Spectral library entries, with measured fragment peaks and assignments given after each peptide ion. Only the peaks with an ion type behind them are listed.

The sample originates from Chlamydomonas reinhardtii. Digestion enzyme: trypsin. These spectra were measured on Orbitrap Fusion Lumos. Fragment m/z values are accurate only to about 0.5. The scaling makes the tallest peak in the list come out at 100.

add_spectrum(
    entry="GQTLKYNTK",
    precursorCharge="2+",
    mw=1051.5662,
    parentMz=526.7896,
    peaks={129.15: (100, "y1-H2O"), 147.12: (31, "y1"), 169.03: (64, "b2-NH3"), 186.12: (93, "b2"), 248.13: (22, "y2"), 269.21: (16, "b3-H2O"), 287.22: (34, "b3"), 362.20: (34, "y3"), 382.21: (16, "b4-H2O"), 383.76: (18, "y6++"), 434.26: (29, "y7++"), 507.29: (22, "y4-H2O"), 653.39: (63, "y5"), 654.38: (31, "y5 13C"), 766.52: (50, "y6"), 767.47: (17, "y6 13C"), 867.55: (88, "y7"), 868.55: (40, "y7 13C")}
)
Posterior probability: 99%